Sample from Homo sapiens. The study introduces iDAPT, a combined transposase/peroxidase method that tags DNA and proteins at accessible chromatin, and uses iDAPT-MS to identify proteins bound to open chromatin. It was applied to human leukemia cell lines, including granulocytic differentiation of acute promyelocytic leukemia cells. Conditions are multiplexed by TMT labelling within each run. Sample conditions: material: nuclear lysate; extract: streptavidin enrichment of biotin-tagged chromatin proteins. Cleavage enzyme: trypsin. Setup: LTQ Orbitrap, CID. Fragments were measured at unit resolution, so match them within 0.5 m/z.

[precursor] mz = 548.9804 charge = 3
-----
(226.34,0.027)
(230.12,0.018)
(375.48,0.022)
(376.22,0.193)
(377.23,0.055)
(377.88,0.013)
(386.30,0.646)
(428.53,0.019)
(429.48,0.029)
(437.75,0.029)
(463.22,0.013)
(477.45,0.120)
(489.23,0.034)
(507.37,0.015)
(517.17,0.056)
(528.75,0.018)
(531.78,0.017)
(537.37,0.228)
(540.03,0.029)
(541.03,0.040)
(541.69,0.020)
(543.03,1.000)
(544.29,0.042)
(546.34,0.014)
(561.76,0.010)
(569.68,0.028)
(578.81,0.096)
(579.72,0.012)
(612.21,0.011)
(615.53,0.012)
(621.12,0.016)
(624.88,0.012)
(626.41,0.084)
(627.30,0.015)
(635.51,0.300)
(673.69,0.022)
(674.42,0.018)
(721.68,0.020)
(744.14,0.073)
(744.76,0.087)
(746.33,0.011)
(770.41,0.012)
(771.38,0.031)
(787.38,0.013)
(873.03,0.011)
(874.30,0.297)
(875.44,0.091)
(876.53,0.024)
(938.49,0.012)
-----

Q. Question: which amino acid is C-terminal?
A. K, lysine.

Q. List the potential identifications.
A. (+229.16)-VTENGGSPQGIK(+229.16) (confidence 99%)

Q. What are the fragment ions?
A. y1 = 376.22, y1+i = 377.23, y5^2 = 386.30, b7^2 = 437.75, y2 = 489.23, prec-H2O^3 = 543.03, b10-H2O^2 = 569.68, b10^2 = 578.81, b11-H2O^2 = 626.41, b11^2 = 635.51, y5 = 771.38, b7 = 874.30, b7+i = 875.44